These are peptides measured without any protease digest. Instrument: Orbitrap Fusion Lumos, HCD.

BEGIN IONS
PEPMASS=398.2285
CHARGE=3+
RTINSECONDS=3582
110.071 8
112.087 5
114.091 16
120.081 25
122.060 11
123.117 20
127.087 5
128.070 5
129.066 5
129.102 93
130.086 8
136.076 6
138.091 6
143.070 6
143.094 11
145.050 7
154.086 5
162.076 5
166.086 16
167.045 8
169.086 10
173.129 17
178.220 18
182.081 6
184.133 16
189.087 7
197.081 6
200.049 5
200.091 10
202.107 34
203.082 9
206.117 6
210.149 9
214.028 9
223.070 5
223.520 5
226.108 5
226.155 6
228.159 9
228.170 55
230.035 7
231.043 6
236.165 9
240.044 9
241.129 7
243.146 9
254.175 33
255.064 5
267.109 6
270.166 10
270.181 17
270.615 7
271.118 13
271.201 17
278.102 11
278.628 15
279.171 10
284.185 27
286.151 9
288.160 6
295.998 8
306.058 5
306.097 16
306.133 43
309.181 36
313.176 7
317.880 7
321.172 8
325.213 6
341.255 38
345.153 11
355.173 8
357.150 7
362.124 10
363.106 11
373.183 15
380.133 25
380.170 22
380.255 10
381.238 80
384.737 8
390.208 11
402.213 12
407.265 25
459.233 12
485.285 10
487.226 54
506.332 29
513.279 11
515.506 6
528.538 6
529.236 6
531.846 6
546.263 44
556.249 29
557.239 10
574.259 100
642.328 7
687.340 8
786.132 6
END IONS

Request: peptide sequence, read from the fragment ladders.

A neutral mass of 1191.664 Da follows from the precursor at m/z 398.2285 with charge 3+.

The y series goes from the C-terminus, and its starting value is water plus a proton (19.018):
y1 166.086: +147.068 = F
y2 279.171: +113.085 = L/I
y3 407.265: +128.094 = K
y4 506.332: +99.067 = V
Remaining mass between the last y ion and MH+: 686.34 = a stretch that the mass alone does not identify

b series, N-terminal end first, starting from the mass of a proton (1.007):
b2 286.151: +285.144 = possibly E + R, or V + W (order not shown)
b3 373.183: +87.032 = S
b4 487.226: +114.043 = N
b5 574.259: +87.033 = S
b6 687.340: +113.081 = L/I

These steps get as far as <285.144>SNSLVKLF, leaving the gaps open. L is written for L/I.

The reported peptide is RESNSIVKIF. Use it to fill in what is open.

285.144 Da is RE, whose residues add up to 285.144.
Peptide mass: 1191.661 Da (calculated).

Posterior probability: 0.99
Identified fragments: 166.09 -> y1 +F; 279.17 -> y2 +I; 407.27 -> y3 +K; 506.33 -> y4 +V; 286.15 -> b2 +RE; 373.18 -> b3 +S; 487.23 -> b4 +N; 574.26 -> b5 +S; 687.34 -> b6 +I; 355.17 -> b3-18; 556.25 -> b5-18; 278.63 -> b5-18^2; 459.23 -> a4; 546.26 -> a5; 341.26 -> internal IVK; 112.09 -> immonium R-17; 120.08 -> immonium F